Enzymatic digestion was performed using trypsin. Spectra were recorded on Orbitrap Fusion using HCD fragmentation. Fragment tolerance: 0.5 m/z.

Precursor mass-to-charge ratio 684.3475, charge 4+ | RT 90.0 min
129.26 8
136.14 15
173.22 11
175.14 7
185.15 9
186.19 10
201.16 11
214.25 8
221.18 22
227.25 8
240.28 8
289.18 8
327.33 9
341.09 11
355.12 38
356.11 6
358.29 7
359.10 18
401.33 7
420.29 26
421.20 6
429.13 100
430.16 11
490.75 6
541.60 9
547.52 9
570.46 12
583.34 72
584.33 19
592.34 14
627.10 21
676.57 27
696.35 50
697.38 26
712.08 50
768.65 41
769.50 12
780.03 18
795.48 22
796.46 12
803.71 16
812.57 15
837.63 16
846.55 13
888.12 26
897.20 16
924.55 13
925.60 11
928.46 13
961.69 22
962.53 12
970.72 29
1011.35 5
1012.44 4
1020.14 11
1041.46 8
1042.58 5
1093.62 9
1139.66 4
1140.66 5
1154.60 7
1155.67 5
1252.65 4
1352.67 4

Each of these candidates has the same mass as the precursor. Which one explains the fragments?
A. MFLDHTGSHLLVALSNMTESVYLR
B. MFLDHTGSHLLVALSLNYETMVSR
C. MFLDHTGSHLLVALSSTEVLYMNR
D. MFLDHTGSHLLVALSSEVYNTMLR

MFLDHTGSHLLVALSSTEVLYMNR, option C.

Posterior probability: 0.99
Peaks accounted for: 136.14 [imm Y], 175.14 [y1+], 289.18 [y2+], 420.29 [y3+], 421.20 [y3+ M+1], 570.46 [b10++], 583.34 [y4+], 584.33 [y4+ M+1], 627.10 [b11++], 676.57 [b12++], 696.35 [y5+], 697.38 [y5+ M+1], 712.08 [b13++], 768.65 [b14++], 795.48 [y6+], 796.46 [y6+ M+1], 897.20 [b17-H2O++], 924.55 [y7+], 961.69 [b18-H2O++], 970.72 [b18++], 1020.14 [b19++], 1139.66 [b10+], 1252.65 [b11+]